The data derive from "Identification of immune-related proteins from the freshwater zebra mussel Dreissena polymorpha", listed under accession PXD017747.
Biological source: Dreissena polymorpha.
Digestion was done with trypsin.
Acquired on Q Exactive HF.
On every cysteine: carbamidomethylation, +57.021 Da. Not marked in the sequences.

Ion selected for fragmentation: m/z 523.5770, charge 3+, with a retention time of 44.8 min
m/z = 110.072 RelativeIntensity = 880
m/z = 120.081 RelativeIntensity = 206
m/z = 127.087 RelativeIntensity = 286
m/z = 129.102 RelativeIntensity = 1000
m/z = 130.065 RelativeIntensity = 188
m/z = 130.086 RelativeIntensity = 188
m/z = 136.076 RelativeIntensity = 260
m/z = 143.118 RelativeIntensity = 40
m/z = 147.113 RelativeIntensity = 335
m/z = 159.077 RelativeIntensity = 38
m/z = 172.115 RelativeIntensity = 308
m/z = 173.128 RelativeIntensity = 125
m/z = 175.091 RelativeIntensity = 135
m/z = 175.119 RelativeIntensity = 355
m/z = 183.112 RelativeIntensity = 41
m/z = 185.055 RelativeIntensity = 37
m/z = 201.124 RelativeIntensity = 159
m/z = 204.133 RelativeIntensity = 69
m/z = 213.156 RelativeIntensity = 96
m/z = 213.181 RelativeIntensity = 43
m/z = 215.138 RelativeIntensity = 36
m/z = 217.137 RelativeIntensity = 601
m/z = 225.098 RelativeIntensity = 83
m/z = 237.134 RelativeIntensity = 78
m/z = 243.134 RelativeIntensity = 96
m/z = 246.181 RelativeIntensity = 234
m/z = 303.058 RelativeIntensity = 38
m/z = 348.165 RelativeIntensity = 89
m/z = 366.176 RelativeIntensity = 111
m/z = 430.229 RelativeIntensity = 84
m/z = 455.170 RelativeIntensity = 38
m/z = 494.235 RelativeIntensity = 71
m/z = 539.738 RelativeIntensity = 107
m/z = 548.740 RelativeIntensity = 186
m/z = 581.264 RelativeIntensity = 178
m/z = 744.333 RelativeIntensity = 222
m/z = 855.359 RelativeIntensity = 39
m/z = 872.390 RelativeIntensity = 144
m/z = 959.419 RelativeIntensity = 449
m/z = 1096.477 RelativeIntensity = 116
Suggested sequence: MIEVHSQYSGFDR
Certainty: very high
Mods: none
Elemental formula: C68H101N19O22S
Calculated mass: 1567.7089 Da
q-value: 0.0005
Protein's organism: Dreissena polymorpha
Neutral mass: 1567.709 Da
Order not fixed by the main ion series: M1-V4, G10-D12
Fragment annotation:
m/z = 110.072 RelativeIntensity = 880 ion = imm(H)
m/z = 120.081 RelativeIntensity = 206 ion = imm(F)
m/z = 127.087 RelativeIntensity = 286 ion = unknown
m/z = 129.102 RelativeIntensity = 1000 ion = unknown
m/z = 130.065 RelativeIntensity = 188 ion = unknown
m/z = 130.086 RelativeIntensity = 188 ion = unknown
m/z = 136.076 RelativeIntensity = 260 ion = imm(Y)
m/z = 143.118 RelativeIntensity = 40 ion = unknown
m/z = 147.113 RelativeIntensity = 335 ion = unknown
m/z = 159.077 RelativeIntensity = 38 ion = unknown
m/z = 172.115 RelativeIntensity = 308 ion = unknown
m/z = 173.128 RelativeIntensity = 125 ion = unknown
m/z = 175.091 RelativeIntensity = 135 ion = unknown
m/z = 175.119 RelativeIntensity = 355 ion = y1
m/z = 183.112 RelativeIntensity = 41 ion = unknown
m/z = 185.055 RelativeIntensity = 37 ion = unknown
m/z = 201.124 RelativeIntensity = 159 ion = unknown
m/z = 204.133 RelativeIntensity = 69 ion = unknown
m/z = 213.156 RelativeIntensity = 96 ion = unknown
m/z = 213.181 RelativeIntensity = 43 ion = unknown
m/z = 215.138 RelativeIntensity = 36 ion = internal IE-CO
m/z = 217.137 RelativeIntensity = 601 ion = a2
m/z = 225.098 RelativeIntensity = 83 ion = internal HS
m/z = 237.134 RelativeIntensity = 78 ion = internal VH
m/z = 243.134 RelativeIntensity = 96 ion = internal IE
m/z = 246.181 RelativeIntensity = 234 ion = unknown
m/z = 303.058 RelativeIntensity = 38 ion = unknown
m/z = 348.165 RelativeIntensity = 89 ion = internal EVH-H2O
m/z = 366.176 RelativeIntensity = 111 ion = internal EVH
m/z = 430.229 RelativeIntensity = 84 ion = unknown
m/z = 455.170 RelativeIntensity = 38 ion = unknown
m/z = 494.235 RelativeIntensity = 71 ion = y4
m/z = 539.738 RelativeIntensity = 107 ion = y9-H2O++
m/z = 548.740 RelativeIntensity = 186 ion = y9++
m/z = 581.264 RelativeIntensity = 178 ion = y5
m/z = 744.333 RelativeIntensity = 222 ion = y6
m/z = 855.359 RelativeIntensity = 39 ion = y7-NH3
m/z = 872.390 RelativeIntensity = 144 ion = y7
m/z = 959.419 RelativeIntensity = 449 ion = y8
m/z = 1096.477 RelativeIntensity = 116 ion = y9